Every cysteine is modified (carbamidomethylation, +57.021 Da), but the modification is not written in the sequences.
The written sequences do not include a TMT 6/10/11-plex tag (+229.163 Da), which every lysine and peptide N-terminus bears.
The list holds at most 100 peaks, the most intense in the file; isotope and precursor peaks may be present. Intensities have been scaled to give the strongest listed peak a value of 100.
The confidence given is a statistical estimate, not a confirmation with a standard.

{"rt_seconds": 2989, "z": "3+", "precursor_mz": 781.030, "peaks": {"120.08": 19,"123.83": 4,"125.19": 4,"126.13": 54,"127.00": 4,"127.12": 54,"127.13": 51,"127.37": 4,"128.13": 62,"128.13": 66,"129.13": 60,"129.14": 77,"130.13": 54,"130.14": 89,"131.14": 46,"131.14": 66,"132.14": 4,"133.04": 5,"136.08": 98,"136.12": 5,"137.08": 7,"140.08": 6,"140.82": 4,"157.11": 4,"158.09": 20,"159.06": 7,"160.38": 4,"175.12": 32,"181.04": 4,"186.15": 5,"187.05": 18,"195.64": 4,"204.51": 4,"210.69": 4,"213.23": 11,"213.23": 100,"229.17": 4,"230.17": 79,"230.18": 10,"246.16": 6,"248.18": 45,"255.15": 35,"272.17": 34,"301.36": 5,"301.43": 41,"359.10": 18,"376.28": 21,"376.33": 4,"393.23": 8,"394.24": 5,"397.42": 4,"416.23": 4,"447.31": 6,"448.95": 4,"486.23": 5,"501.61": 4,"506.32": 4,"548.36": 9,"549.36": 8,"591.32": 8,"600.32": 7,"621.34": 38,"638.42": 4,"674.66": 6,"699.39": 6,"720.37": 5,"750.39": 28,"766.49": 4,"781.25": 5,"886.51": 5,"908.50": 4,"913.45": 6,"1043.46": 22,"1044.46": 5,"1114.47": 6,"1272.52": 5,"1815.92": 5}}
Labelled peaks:
175.12,y1
272.17,y2
591.32,y5
720.37,y6
1043.46,y8
1272.52,y10
393.23,b1
506.32,b2
621.34,b3
750.39,b4
913.45,b5
157.11,y1-18
158.09,y1-17
255.15,y2-17
133.04,imm(C(cam))
136.08,imm(Y)
230.17,whole tag
126.13,tag reporter
127.12,tag reporter
127.13,tag reporter
128.13,tag reporter
128.13,tag reporter
129.13,tag reporter
129.14,tag reporter
130.13,tag reporter
130.14,tag reporter
131.14,tag reporter
131.14,tag reporter
132.14,tag reporter+i
137.08,imm(Y)+i
1044.46,y8+i
Likeliest peptide: YIDEYRNDYCEGYVPR, confident
Calculated mass: 2340.0684 Da
Bond coverage: 11 of 15
Residues the ladder does not order: N7-D8, Y9-C10, G12-V14

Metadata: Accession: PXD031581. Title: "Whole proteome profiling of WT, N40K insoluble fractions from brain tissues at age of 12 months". The sample is from Mus musculus. The digesting enzyme was trypsin. Fragmentation: HCD; instrument: Q Exactive HF.